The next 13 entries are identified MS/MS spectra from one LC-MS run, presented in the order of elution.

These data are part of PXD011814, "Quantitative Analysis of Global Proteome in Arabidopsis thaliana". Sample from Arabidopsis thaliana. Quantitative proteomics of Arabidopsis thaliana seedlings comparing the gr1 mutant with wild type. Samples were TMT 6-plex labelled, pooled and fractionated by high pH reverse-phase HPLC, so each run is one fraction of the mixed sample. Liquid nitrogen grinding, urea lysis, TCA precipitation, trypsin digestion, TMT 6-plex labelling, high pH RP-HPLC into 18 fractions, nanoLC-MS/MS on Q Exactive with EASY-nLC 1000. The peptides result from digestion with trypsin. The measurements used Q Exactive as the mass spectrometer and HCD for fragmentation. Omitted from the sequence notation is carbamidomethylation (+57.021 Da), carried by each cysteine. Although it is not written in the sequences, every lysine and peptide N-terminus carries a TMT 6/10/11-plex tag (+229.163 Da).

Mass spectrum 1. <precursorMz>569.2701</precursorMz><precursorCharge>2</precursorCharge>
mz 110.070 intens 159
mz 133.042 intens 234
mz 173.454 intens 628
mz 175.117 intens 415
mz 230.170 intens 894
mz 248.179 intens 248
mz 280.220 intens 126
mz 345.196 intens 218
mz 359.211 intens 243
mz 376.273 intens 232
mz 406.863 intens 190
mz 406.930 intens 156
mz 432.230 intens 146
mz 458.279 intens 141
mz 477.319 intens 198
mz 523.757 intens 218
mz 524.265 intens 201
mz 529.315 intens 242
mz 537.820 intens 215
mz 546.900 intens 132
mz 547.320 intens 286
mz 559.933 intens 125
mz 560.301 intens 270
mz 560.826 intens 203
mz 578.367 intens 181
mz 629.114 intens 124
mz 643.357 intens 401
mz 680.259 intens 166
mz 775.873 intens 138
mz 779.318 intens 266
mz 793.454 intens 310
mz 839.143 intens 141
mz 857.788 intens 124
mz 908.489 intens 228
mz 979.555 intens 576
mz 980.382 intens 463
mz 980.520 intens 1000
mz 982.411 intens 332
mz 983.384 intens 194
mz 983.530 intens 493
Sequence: EVANCCR
Certainty: probable
Mods: only the fixed ones
Molecular formula: C41[13C]4H77N14[15N]O15S2
Calculated mass: 1136.5270 Da
Backbone bonds with an ion: 5 of 6
Fragment matches: 175.117 (y1+), 680.259 (y5+), 779.318 (y6+), 359.211 (b1+), 458.279 (b2+), 529.315 (b3+), 643.357 (b4+), 133.042 (imm C(cam)), 230.170 (intact tag)

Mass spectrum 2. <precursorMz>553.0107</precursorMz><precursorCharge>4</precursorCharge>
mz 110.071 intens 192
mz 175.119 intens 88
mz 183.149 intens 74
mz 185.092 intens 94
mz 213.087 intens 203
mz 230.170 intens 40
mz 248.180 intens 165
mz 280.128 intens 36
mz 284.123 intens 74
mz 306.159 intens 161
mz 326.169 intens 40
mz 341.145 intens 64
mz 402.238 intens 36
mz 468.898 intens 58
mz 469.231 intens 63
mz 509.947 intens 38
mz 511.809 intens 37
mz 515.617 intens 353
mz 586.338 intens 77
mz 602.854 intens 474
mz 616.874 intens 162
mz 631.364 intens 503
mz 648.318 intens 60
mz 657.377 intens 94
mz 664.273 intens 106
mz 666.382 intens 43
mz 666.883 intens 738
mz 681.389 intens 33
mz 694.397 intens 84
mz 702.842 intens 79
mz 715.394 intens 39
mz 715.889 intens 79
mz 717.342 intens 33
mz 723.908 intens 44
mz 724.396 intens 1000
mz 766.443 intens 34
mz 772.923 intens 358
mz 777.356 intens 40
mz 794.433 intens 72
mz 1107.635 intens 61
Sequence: QVEAHHFCGHINEDMR
Certainty: probable
Mods: only the fixed ones
Molecular formula: C90[13C]4H142N29[15N]O28S2
Calculated mass: 2208.0156 Da
Backbone bonds with an ion: 8 of 15
Species: Arabidopsis thaliana
Fragment matches: 175.119 (y1+), 306.159 (y2+), 664.273 (y5+), 777.356 (y6+), 586.338 (b3+), 657.377 (b4+), 794.433 (b5+), 648.318 (b9++), 766.443 (a5+), 110.071 (imm H), 230.170 (intact tag)

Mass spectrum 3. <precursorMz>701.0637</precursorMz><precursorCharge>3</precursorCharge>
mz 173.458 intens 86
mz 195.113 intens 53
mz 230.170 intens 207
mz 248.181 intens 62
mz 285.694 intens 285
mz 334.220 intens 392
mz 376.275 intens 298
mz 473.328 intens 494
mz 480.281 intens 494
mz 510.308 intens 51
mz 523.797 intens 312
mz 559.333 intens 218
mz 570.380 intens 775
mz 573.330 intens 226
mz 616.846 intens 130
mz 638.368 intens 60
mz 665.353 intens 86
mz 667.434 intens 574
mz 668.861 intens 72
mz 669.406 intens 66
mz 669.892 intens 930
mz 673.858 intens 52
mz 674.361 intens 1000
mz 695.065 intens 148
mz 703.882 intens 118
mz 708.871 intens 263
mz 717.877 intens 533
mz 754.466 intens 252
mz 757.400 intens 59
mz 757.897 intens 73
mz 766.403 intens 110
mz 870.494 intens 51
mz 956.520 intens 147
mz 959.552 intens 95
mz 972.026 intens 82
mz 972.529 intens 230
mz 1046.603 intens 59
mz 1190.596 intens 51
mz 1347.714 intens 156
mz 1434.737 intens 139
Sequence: KQEDSVSDSPPPK
Certainty: confident
Mods: only the fixed ones
Molecular formula: C83[13C]12H156N19[15N]3O30
Calculated mass: 2100.1671 Da
Backbone bonds with an ion: 9 of 12
Fragment matches: 376.275 (y1+), 473.328 (y2+), 570.380 (y3+), 285.694 (y3++), 667.434 (y4+), 334.220 (y4++), 754.466 (y5+), 956.520 (y7+), 959.552 (b4+), 480.281 (b4++), 523.797 (b5++), 573.330 (b6++), 616.846 (b7++), 1347.714 (b8+), 674.361 (b8++), 1434.737 (b9+), 717.877 (b9++), 766.403 (b10++), 665.353 (b8-H2O++), 708.871 (b9-H2O++), 757.400 (b10-H2O++), 757.897 (b10-NH3++), 695.065 (prec-H2O+++), 195.113 (internal PP), 230.170 (intact tag)

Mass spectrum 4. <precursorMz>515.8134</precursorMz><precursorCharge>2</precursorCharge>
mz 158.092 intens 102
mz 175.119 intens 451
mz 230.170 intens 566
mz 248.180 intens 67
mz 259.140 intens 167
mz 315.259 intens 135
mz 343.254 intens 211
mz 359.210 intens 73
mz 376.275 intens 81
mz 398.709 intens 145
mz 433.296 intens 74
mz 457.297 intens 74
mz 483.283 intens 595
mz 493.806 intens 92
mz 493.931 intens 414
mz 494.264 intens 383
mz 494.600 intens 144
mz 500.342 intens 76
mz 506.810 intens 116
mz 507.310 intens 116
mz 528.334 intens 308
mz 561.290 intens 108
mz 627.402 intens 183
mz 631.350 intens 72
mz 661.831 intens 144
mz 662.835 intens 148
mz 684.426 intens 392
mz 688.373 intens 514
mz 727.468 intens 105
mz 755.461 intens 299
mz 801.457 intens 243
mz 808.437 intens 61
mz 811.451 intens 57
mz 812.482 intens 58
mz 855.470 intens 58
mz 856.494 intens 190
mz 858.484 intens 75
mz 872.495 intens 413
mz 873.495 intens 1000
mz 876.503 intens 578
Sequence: LGGAVGATR
Certainty: confident
Mods: only the fixed ones
Molecular formula: C41[13C]4H80N13[15N]O13
Calculated mass: 1029.6134 Da
Backbone bonds with an ion: 8 of 8
Species: Arabidopsis thaliana
Fragment matches: 175.119 (y1+), 631.350 (y7+), 688.373 (y8+), 343.254 (b1+), 457.297 (b3+), 528.334 (b4+), 627.402 (b5+), 684.426 (b6+), 755.461 (b7+), 158.092 (y1-NH3+), 259.140 (y2-NH3+), 315.259 (a1+), 500.342 (a4+), 727.468 (a7+), 506.810 (prec-H2O++), 230.170 (intact tag), 507.310 (prec-H2O++ isotope)

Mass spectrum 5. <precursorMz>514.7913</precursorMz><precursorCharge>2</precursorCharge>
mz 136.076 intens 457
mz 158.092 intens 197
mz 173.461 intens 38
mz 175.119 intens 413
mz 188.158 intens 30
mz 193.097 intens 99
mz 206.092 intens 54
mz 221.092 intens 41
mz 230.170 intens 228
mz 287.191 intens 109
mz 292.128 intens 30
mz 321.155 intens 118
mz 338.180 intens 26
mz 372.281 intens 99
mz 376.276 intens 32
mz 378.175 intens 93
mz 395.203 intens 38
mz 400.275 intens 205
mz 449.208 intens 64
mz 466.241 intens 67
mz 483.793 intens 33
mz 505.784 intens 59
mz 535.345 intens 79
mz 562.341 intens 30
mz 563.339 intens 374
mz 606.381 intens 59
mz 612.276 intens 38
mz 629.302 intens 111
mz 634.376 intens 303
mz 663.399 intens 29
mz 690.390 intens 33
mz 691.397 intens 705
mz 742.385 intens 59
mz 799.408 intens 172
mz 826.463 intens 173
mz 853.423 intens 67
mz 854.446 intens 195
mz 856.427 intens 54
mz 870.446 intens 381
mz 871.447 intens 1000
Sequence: GLYAGYR
Certainty: confident
Mods: only the fixed ones
Molecular formula: C45[13C]4H74N11[15N]O12
Calculated mass: 1027.5654 Da
Backbone bonds with an ion: 6 of 6
Fragment matches: 175.119 (y1+), 338.180 (y2+), 395.203 (y3+), 466.241 (y4+), 629.302 (y5+), 742.385 (y6+), 287.191 (b1+), 400.275 (b2+), 563.339 (b3+), 634.376 (b4+), 691.397 (b5+), 158.092 (y1-NH3+), 321.155 (y2-NH3+), 378.175 (y3-NH3+), 449.208 (y4-NH3+), 612.276 (y5-NH3+), 372.281 (a2+), 535.345 (a3+), 606.381 (a4+), 663.399 (a5+), 505.784 (prec-H2O++), 193.097 (internal GY-CO), 221.092 (internal GY), 292.128 (internal YAG), 136.076 (imm Y), 230.170 (intact tag)

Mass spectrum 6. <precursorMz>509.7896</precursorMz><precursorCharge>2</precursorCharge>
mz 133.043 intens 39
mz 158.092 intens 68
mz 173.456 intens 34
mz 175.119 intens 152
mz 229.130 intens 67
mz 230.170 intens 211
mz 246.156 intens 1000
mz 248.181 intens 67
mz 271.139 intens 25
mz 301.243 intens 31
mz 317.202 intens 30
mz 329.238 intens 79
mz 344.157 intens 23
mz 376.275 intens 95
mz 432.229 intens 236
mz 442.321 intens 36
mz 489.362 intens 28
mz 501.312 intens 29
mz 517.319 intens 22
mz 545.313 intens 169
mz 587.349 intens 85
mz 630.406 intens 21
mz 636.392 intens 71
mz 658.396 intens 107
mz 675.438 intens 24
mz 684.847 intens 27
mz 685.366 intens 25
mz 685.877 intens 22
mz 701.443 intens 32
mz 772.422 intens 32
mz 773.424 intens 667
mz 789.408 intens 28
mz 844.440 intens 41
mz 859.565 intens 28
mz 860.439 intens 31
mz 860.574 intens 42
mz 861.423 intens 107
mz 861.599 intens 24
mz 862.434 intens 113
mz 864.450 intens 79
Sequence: SDLLDAR
Certainty: probable
Could also be: SDIIDAR (unlikely)
I/L variants: identical fragment masses.
Mods: only the fixed ones
Molecular formula: C40[13C]4H76N11[15N]O15
Calculated mass: 1017.5658 Da
Backbone bonds with an ion: 6 of 6
Fragment matches (first sequence): 175.119 (y1+), 246.156 (y2+), 587.349 (y5+), 317.202 (b1+), 432.229 (b2+), 545.313 (b3+), 658.396 (b4+), 773.424 (b5+), 158.092 (y1-NH3+), 229.130 (y2-NH3+), 344.157 (y3-NH3+), 517.319 (a3+), 630.406 (a4+), 230.170 (intact tag)

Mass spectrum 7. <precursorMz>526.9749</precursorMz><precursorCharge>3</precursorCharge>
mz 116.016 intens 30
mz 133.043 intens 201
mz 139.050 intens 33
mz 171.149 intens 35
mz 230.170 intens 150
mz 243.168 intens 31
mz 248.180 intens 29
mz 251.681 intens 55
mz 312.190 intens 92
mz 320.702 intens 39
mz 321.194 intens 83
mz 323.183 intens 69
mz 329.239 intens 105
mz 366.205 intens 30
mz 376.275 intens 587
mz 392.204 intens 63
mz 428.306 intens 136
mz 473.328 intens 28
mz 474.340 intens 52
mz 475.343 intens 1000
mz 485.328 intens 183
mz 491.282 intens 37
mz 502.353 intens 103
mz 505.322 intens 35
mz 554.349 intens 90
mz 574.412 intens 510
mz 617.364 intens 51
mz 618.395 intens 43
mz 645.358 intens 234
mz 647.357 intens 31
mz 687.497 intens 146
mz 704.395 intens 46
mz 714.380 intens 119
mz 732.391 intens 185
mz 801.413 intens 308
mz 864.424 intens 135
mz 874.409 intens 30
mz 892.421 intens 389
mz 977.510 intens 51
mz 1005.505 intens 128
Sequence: VVGCSCLVVK
Certainty: confident
Mods: only the fixed ones
Molecular formula: C63[13C]8H125N15[15N]2O18S2
Calculated mass: 1577.9039 Da
Backbone bonds with an ion: 9 of 9
Fragment matches: 376.275 (y1+), 475.343 (y2+), 574.412 (y3+), 687.497 (y4+), 329.239 (b1+), 428.306 (b2+), 485.328 (b3+), 645.358 (b4+), 732.391 (b5+), 892.421 (b6+), 1005.505 (b7+), 714.380 (b5-H2O+), 874.409 (b6-H2O+), 617.364 (a4+), 704.395 (a5+), 864.424 (a6+), 977.510 (a7+), 133.043 (imm C(cam)), 230.170 (intact tag)

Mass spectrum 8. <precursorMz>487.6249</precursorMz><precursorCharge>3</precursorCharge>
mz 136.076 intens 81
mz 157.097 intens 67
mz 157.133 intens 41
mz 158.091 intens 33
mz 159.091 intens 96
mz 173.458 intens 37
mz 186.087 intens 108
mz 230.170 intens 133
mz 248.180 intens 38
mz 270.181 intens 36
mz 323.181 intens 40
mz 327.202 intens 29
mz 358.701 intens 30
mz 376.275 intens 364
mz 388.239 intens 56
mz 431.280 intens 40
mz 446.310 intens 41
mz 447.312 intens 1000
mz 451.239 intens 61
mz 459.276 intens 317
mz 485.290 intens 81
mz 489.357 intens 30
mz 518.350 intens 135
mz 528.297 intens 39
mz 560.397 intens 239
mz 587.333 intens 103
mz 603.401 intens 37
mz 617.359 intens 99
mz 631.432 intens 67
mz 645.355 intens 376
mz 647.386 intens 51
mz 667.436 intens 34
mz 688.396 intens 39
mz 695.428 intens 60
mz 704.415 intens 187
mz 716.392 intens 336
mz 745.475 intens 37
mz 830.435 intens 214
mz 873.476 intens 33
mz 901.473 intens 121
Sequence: GTAWANAIAK
Certainty: confident
Mods: only the fixed ones
Molecular formula: C61[13C]8H111N15[15N]2O17
Calculated mass: 1459.8553 Da
Backbone bonds with an ion: 8 of 9
Species: Arabidopsis thaliana
Fragment matches: 376.275 (y1+), 447.312 (y2+), 560.397 (y3+), 631.432 (y4+), 745.475 (y5+), 388.239 (b2+), 459.276 (b3+), 645.355 (b4+), 716.392 (b5+), 830.435 (b6+), 901.473 (b7+), 431.280 (a3+), 617.359 (a4+), 688.396 (a5+), 873.476 (a7+), 158.091 (internal AN-CO), 186.087 (internal AN), 159.091 (imm W), 230.170 (intact tag)

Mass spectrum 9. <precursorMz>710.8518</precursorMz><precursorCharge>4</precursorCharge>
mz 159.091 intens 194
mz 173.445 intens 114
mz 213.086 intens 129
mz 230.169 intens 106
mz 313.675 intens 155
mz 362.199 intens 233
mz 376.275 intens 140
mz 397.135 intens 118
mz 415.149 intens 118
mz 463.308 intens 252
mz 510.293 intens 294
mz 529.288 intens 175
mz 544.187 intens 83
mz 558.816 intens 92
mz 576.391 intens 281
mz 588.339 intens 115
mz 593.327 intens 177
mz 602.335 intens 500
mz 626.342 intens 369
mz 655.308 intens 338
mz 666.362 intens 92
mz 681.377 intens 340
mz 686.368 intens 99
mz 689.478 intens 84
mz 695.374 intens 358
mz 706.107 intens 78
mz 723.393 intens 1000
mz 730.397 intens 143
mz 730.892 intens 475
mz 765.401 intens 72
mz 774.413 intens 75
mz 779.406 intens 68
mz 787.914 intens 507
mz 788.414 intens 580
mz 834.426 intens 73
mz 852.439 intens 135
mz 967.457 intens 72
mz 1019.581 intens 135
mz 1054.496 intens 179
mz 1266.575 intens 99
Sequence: SKESEPSWANPDSDEPPPWAR
Certainty: confident
Mods: only the fixed ones
Molecular formula: C120[13C]8H188N30[15N]2O41
Calculated mass: 2839.3819 Da
Backbone bonds with an ion: 12 of 20
Fragment matches: 529.288 (y4+), 626.342 (y5+), 313.675 (y5++), 723.393 (y6+), 362.199 (y6++), 852.439 (y7+), 967.457 (y8+), 1054.496 (y9+), 1266.575 (y11+), 1019.581 (b5+), 510.293 (b5++), 558.816 (b6++), 602.335 (b7++), 695.374 (b8++), 730.892 (b9++), 787.914 (b10++), 834.426 (y7-H2O+), 593.327 (b7-H2O++), 686.368 (b8-H2O++), 779.406 (b10-NH3++), 213.086 (internal PD), 415.149 (internal PDSD), 544.187 (internal PDSDE), 159.091 (imm W), 230.169 (intact tag), 788.414 (b10++ isotope)

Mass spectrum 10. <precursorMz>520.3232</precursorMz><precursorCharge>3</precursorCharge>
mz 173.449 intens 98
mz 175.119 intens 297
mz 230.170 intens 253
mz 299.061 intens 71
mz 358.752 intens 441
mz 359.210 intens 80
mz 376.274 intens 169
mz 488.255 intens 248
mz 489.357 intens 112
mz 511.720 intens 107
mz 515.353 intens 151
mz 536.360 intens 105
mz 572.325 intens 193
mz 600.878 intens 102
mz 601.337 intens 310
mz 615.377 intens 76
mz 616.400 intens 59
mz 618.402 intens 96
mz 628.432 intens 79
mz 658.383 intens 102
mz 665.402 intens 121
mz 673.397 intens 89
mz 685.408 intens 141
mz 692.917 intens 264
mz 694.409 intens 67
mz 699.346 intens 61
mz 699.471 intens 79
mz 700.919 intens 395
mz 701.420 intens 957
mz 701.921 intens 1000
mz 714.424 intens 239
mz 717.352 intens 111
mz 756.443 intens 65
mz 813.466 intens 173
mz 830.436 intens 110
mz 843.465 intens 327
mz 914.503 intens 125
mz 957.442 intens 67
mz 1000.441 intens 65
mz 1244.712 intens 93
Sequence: EELLEALKR
Certainty: confident
Mods: only the fixed ones
Molecular formula: C64[13C]8H125N15[15N]2O20
Calculated mass: 1557.9496 Da
Backbone bonds with an ion: 7 of 8
Fragment matches: 175.119 (y1+), 358.752 (y4++), 536.360 (y7++), 600.878 (y8++), 359.210 (b1+), 488.255 (b2+), 601.337 (b3+), 714.424 (b4+), 843.465 (b5+), 914.503 (b6+), 692.917 (b8++), 515.353 (y2-NH3+), 628.432 (y3-NH3+), 699.471 (y4-NH3+), 230.170 (intact tag)

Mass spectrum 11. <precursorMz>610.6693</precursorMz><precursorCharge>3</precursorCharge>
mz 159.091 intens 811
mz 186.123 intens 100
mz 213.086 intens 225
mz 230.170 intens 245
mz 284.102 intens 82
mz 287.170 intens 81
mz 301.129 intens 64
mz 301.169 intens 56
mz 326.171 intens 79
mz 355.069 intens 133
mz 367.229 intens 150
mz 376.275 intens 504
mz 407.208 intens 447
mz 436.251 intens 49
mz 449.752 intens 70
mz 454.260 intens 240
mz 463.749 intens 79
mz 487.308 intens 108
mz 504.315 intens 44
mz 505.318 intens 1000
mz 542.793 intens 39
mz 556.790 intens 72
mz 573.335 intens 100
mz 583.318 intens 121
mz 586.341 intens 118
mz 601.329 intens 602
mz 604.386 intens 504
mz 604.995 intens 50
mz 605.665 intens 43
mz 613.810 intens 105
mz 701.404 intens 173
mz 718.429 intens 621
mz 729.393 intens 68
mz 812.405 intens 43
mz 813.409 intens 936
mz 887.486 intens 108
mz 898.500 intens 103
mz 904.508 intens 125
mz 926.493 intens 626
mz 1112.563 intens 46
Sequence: HSFPDLWNVEK
Certainty: confident
Mods: only the fixed ones
Molecular formula: C80[13C]8H130N18[15N]2O22
Calculated mass: 1828.9878 Da
Backbone bonds with an ion: 9 of 10
Fragment matches: 376.275 (y1+), 505.318 (y2+), 604.386 (y3+), 718.429 (y4+), 904.508 (y5+), 367.229 (b1+), 454.260 (b2+), 601.329 (b3+), 301.169 (b3++), 813.409 (b5+), 407.208 (b5++), 926.493 (b6+), 463.749 (b6++), 1112.563 (b7+), 556.790 (b7++), 613.810 (b8++), 487.308 (y2-H2O+), 701.404 (y4-NH3+), 887.486 (y5-NH3+), 436.251 (b2-H2O+), 583.318 (b3-H2O+), 573.335 (a3+), 898.500 (a6+), 604.995 (prec-NH3+++), 213.086 (internal PD), 301.129 (internal WN), 326.171 (internal PDL), 159.091 (imm W), 230.170 (intact tag)

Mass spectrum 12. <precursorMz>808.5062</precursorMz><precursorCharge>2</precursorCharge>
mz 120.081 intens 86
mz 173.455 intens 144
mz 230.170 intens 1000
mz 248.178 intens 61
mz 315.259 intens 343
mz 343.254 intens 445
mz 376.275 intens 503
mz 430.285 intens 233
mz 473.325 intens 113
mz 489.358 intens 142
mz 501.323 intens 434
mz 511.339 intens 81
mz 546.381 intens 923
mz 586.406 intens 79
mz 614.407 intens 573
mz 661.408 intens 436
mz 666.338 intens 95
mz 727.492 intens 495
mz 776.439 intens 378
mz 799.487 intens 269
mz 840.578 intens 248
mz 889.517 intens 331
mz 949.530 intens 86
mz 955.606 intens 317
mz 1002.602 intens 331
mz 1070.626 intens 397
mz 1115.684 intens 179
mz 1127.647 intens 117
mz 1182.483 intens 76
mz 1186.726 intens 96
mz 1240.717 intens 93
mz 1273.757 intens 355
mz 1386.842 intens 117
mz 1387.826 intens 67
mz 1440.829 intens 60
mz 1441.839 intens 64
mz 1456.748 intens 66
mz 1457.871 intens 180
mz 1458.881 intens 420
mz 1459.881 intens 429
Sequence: ISALLIDDGLK
Certainty: confident
Mods: only the fixed ones
Molecular formula: C68[13C]8H132N14[15N]2O21
Calculated mass: 1614.9962 Da
Backbone bonds with an ion: 10 of 10
Fragment matches: 376.275 (y1+), 489.358 (y2+), 546.381 (y3+), 661.408 (y4+), 776.439 (y5+), 889.517 (y6+), 1002.602 (y7+), 1115.684 (y8+), 1186.726 (y9+), 1273.757 (y10+), 343.254 (b1+), 430.285 (b2+), 501.323 (b3+), 614.407 (b4+), 727.492 (b5+), 840.578 (b6+), 955.606 (b7+), 1070.626 (b8+), 1127.647 (b9+), 315.259 (a1+), 473.325 (a3+), 230.170 (intact tag)

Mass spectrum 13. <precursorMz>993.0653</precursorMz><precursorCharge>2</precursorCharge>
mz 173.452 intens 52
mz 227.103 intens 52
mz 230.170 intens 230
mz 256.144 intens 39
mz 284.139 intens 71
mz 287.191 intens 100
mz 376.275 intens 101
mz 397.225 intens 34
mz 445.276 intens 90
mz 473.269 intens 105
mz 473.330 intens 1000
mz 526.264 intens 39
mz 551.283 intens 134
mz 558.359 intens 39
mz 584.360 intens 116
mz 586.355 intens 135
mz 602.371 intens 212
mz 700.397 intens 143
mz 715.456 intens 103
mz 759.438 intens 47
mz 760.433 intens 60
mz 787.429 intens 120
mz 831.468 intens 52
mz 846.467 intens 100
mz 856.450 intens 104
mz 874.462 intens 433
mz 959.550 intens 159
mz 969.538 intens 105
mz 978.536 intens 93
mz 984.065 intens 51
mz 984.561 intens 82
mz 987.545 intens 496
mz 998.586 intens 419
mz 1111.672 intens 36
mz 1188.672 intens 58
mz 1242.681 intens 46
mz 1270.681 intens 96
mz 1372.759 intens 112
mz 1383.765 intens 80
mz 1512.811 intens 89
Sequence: GWLNSSLPWIEPK
Certainty: confident
Mods: only the fixed ones
Molecular formula: C89[13C]8H147N19[15N]2O23
Calculated mass: 1984.1188 Da
Backbone bonds with an ion: 11 of 12
Fragment matches: 376.275 (y1+), 473.330 (y2+), 602.371 (y3+), 715.456 (y4+), 998.586 (y6+), 1111.672 (y7+), 287.191 (b1+), 473.269 (b2+), 586.355 (b3+), 700.397 (b4+), 787.429 (b5+), 874.462 (b6+), 987.545 (b7+), 1270.681 (b9+), 1383.765 (b10+), 1512.811 (b11+), 584.360 (y3-H2O+), 856.450 (b6-H2O+), 969.538 (b7-H2O+), 445.276 (a2+), 558.359 (a3+), 759.438 (a5+), 846.467 (a6+), 959.550 (a7+), 1242.681 (a9+), 984.065 (prec-H2O++), 984.561 (prec-NH3++), 227.103 (internal EP), 256.144 (internal PW-CO), 284.139 (internal PW), 397.225 (internal LPW), 526.264 (internal PWIE), 230.170 (intact tag)